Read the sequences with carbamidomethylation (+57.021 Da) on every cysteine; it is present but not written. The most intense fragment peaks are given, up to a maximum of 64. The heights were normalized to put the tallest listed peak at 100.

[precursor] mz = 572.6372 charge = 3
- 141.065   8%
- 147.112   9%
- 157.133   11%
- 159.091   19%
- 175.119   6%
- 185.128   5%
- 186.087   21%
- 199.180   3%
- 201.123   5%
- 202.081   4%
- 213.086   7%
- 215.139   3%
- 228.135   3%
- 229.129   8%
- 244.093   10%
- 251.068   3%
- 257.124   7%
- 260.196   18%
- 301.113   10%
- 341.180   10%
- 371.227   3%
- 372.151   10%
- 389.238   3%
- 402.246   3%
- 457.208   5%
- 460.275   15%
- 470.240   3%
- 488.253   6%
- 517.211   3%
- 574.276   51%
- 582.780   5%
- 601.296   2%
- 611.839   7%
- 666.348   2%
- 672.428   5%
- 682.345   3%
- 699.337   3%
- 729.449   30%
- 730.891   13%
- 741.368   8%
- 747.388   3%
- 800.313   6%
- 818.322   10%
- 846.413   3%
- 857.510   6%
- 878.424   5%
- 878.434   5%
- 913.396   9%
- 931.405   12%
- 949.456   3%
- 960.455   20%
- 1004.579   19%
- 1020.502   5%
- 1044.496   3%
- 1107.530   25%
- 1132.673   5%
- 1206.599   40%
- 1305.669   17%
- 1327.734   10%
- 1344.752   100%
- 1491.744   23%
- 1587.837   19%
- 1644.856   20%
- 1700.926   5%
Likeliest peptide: AGGADPDKFQGVIAELK
Certainty: secure, 99%
Mass error: +0.4 ppm | Backbone bonds with an ion: 14 of 16 | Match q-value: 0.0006 | Source protein: Collagen alpha-1(XVIII) chain (COL18A1, P39060) | Protein positions: 623-639 | Specificity: one end was not made by the enzyme
Fragment ions:
147.112: y1
157.133: internal IA-CO
185.128: internal IA
186.087: b3
213.086: internal DP
229.129: a4
244.093: internal GAD
257.124: b4
260.196: y2
301.113: internal GGAD
341.180: internal PDK
371.227: y3-H2O
372.151: b5
389.238: y3
460.275: y4
488.253: internal PDKF
672.428: y6
729.449: y7
857.510: y8
1004.579: y9
1132.673: y10
1327.734: y12-NH3
1344.752: y12
1587.837: y15
1644.856: y16

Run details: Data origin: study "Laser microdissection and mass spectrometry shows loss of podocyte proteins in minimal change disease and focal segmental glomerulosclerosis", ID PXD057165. Biological source: Homo sapiens. Sample conditions: material: kidney glomeruli (laser-microdissected, FFPE biopsy); clinical group: control (time zero kidney transplant). The protein sample was treated with trypsin for digestion. The spectra were recorded on Q Exactive.